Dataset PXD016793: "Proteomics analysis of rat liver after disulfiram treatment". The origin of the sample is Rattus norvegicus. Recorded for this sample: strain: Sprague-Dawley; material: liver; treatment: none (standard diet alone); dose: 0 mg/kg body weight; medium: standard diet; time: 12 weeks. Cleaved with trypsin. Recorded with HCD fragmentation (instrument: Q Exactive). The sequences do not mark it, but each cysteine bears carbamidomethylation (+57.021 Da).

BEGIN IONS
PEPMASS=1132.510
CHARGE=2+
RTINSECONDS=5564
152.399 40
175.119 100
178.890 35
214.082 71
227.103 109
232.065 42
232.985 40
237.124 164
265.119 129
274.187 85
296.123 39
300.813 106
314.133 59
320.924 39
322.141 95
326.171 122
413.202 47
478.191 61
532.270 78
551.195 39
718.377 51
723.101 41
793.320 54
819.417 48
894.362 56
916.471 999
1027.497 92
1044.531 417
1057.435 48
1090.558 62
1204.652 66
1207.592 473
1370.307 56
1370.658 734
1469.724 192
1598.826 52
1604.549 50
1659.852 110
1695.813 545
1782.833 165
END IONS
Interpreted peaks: 175.12 (y(1)+), 274.19 (y(2)+), 532.27 (y(4)+), 718.38 (y(6)+), 819.42 (y(7)+), 916.47 (y(8)+), 1044.53 (y(9)+), 1207.59 (y(10)+), 1370.66 (y(11)+), 1469.72 (y(12)+), 1695.81 (y(14)+), 1782.83 (y(15)+), 265.12 (b(2)+), 322.14 (b(3)+), 894.36 (b(8)+), 1057.44 (b(9)+), 1027.50 (y(9)-NH3+), 551.20 (b(5)-H2O+), 237.12 (a(2)+), 227.10 (internal PE), 296.12 (internal SPE-H2O), 314.13 (internal SPE), 326.17 (internal PEV), 413.20 (internal SPEV)
Best candidate: TYGCSPEVYYQPTSVEEVR
Reliability: 99%
Could also be: nothing close
Molecular formula: C99H146N24O35S | Cleavages seen: 14 of 18 | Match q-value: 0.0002 | Stretches of unproven order: T1-Y2, P6-E7, S14-V15